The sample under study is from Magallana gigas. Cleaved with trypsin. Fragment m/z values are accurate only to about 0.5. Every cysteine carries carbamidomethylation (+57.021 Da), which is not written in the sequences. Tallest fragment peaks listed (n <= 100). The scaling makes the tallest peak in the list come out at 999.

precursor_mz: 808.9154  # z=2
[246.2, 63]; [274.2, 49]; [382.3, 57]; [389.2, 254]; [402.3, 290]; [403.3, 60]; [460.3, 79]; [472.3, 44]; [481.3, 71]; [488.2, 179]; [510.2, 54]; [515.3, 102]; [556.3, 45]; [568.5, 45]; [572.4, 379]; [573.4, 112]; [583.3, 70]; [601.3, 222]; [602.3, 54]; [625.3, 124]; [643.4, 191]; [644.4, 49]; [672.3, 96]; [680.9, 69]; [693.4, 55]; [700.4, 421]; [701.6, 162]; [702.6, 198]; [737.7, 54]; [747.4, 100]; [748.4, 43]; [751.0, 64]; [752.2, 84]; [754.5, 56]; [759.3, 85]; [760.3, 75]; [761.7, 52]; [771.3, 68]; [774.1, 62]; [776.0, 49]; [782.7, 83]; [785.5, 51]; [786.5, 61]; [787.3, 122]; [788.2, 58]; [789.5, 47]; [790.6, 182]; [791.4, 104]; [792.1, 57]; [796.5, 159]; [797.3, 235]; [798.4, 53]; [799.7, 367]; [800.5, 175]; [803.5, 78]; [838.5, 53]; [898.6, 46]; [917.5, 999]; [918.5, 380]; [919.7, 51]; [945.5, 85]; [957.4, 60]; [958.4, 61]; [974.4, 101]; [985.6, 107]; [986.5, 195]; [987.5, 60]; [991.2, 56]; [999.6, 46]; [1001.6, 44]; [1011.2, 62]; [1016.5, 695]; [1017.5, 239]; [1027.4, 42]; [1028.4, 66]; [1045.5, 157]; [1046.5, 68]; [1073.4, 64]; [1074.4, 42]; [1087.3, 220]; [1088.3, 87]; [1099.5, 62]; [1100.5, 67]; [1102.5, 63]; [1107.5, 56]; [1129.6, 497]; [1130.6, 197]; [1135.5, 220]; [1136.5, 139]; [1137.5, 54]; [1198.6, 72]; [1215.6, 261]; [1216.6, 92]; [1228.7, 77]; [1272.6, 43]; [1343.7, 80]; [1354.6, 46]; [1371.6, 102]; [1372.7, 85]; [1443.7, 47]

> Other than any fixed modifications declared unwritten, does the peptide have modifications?
Modifications to report: none.

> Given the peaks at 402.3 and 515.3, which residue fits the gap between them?
Observed 113.0, residue mass 113.1, matched to leucine or isoleucine (L/I).

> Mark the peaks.
402.3 y4; 515.3 y5; 572.4 y6; 643.4 y7; 803.5 y8; 917.5 y9; 1016.5 y10; 1129.6 y11; 1228.7 y12; 274.2 b2; 389.2 b3; 488.2 b4; 601.3 b5; 700.4 b6; 974.4 b8; 1045.5 b9; 1102.5 b10; 1215.6 b11; 1272.6 b12; 1371.6 b13; 583.3 b5-H2O; 796.5 b7-H2O; 957.4 b8-NH3; 1028.4 b9-NH3; 1198.6 b11-NH3; 1354.6 b13-NH3; 460.3 a4; 672.3 y13^2 or a6; 799.7 parent-H2O^2; 403.3 y4 iso1; 573.4 y6 iso1; 602.3 b5 iso1; 644.4 y7 iso1; 701.6 b6 iso1; 918.5 y9 iso1; 1017.5 y10 iso1; 1046.5 b9 iso1; 1130.6 y11 iso1; 1216.6 b11 iso1; 1372.7 b13 iso1

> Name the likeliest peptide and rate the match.
1. CLDVLVNCAGIGVAR: confident, 99%